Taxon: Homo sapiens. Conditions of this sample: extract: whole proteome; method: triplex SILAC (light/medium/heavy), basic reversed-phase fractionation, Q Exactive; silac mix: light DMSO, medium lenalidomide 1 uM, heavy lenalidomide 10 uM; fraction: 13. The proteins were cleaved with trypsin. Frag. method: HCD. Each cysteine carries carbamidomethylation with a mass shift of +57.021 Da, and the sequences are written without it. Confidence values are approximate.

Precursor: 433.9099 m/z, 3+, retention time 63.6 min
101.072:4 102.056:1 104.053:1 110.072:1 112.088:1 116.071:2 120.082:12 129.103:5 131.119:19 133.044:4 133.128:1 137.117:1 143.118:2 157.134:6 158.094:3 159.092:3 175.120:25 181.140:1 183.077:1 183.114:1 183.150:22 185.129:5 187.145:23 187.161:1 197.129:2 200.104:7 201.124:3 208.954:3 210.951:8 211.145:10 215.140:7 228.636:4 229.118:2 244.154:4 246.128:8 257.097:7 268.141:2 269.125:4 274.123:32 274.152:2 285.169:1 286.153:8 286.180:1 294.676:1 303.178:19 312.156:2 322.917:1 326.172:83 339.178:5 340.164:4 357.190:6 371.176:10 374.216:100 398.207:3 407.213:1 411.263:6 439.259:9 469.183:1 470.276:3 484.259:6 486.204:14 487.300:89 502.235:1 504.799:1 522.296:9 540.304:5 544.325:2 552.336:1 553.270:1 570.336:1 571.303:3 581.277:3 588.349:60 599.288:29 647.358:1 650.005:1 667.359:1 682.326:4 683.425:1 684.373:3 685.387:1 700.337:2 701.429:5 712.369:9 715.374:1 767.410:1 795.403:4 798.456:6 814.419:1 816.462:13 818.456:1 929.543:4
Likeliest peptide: ICPIDITLAQR - 99%
Chemical formula: C56H98N16O17S
Intensity explained: 82%
Source protein: Eukaryotic translation initiation factor 2D (EIF2D, P41214)
Location: 488-498
Species: Homo sapiens
Neutral mass: 1298.708 Da
Ion assignments:
* 101.072 = imm. Q
* 112.088 = imm. R-NH3
* 133.044 = imm. C(cam)
* 157.134 = internal-LA-CO
* 158.094 = y1-NH3
* 175.120 = y1
* 183.150 = internal-PI-CO
* 185.129 = internal-LA
* 187.145 = internal-IT-CO
* 197.129 = internal-IT-H2O
* 200.104 = internal-AQ
* 201.124 = internal-ID-CO
* 211.145 = internal-PI
* 215.140 = internal-IT
* 229.118 = internal-ID
* 244.154 = y4 2+
* 246.128 = a2
* 274.123 = b2
* 285.169 = y2-H2O
* 286.153 = y2-NH3
* 294.676 = y5 2+
* 303.178 = y2
* 326.172 = internal-PID
* 357.190 = y3-NH3
* 371.176 = b3
* 374.216 = y3
* 439.259 = internal-PIDI
* 470.276 = y4-NH3
* 484.259 = b4
* 486.204 = internal-CPID
* 487.300 = y4
* 504.799 = y9-H2O 2+
* 540.304 = internal-PIDIT
* 570.336 = y5-H2O
* 581.277 = b5-H2O
* 588.349 = y5
* 599.288 = b5
* 683.425 = y6-H2O
* 684.373 = a6
* 701.429 = y6
* 712.369 = b6
* 795.403 = b7-H2O
* 798.456 = y7-H2O
* 816.462 = y7
* 929.543 = y8